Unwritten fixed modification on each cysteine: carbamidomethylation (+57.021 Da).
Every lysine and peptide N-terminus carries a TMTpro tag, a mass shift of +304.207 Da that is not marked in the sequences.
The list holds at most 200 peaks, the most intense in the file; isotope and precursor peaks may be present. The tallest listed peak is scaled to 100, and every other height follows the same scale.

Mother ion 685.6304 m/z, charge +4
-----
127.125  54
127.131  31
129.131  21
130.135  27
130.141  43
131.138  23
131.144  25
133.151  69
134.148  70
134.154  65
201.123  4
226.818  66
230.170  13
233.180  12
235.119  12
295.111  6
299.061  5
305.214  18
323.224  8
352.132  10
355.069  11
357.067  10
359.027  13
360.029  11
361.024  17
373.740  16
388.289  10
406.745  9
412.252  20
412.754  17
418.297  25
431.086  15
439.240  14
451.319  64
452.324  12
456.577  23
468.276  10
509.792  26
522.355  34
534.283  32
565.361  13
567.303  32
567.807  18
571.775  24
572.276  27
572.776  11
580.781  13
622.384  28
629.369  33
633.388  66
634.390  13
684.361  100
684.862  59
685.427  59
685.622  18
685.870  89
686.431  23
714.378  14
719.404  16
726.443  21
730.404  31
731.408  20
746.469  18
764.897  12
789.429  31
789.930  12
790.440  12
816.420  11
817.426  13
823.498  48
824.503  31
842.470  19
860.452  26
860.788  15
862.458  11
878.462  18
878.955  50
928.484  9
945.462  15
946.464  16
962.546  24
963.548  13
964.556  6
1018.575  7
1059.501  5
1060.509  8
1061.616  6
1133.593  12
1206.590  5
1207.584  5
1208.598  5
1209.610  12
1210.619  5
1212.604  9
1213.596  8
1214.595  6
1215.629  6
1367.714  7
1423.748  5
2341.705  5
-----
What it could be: {"ITNITDVTPIPHN(deam)GCRPPK": "99%"}
Modifications: deamidation on N13 | Calculated mass: 2738.5035 Da | Intensity explained: 39% | Cleavages seen: 10 of 18 | Observed mass: 2738.492 Da | Order not shown by the fragments: T2-N3, T5-D6, P9-I10, P11-H12, G14-P18
Marked peaks: 127.13 is tag reporter, 127.13 is tag reporter, 129.13 is tag reporter, 130.14 is tag reporter, 130.14 is tag reporter, 131.14 is tag reporter, 131.14 is tag reporter, 133.15 is tag reporter, 134.15 is tag reporter, 134.15 is tag reporter, 305.21 is intact tag, 418.30 is b(1)+, 451.32 is y(1)+, 452.32 is y(1)+ isotope, 456.58 is y(9)+++, 509.79 is y(6)++, 567.30 is y(7)++, 567.81 is y(7)++ isotope, 633.39 is b(3)+, 634.39 is b(3)+ isotope, 746.47 is b(4)+, 789.43 is y(11)++, 789.93 is y(11)++ isotope, 962.55 is b(6)+, 963.55 is b(6)+ isotope, 964.56 is b(6)+ 2nd isotope, 1018.58 is y(6)+, 1061.62 is b(7)+, 1133.59 is y(7)+, 1367.71 is y(9)+

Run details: Proteolysis was carried out with trypsin. Measurements were performed with Orbitrap Fusion Lumos as the instrument.